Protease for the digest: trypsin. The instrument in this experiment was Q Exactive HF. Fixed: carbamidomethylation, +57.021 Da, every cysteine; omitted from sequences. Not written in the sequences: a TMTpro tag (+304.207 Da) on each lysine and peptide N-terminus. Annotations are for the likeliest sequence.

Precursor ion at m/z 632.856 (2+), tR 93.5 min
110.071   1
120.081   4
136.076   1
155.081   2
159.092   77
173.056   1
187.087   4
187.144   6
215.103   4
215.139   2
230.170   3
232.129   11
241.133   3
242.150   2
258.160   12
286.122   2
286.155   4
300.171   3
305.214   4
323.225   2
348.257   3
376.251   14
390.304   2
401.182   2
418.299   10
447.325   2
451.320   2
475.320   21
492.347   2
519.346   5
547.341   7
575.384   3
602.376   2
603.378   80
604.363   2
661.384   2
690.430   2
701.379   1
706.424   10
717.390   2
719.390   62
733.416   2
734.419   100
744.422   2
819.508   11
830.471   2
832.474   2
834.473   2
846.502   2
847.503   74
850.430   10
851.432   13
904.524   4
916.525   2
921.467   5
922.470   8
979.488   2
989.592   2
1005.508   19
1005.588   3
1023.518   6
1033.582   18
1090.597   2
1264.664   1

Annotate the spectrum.
232.129 y(2) +VN, 376.251 b(1) +A, 475.320 b(2) +V, 603.378 b(3) +Q, 734.419 b(4) +M, 847.503 b(5) +L, 1033.582 b(6) +W, 215.103 y(2)-17, 401.182 y(3)-17, 717.390 b(4)-17, 830.471 b(5)-17, 348.257 a(1), 447.325 a(2), 575.384 a(3), 706.424 a(4), 819.508 a(5), 1005.588 a(6), 258.160 int. WV-28, 286.155 int. WV, 300.171 int. LW, 159.092 immonium W, 305.214 tag ion

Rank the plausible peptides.
AVQMLWVN (prob. 0.98)

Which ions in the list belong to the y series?
y2.

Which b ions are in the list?
b1, b2, b3, b4, b5 and b6.

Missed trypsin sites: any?
None present.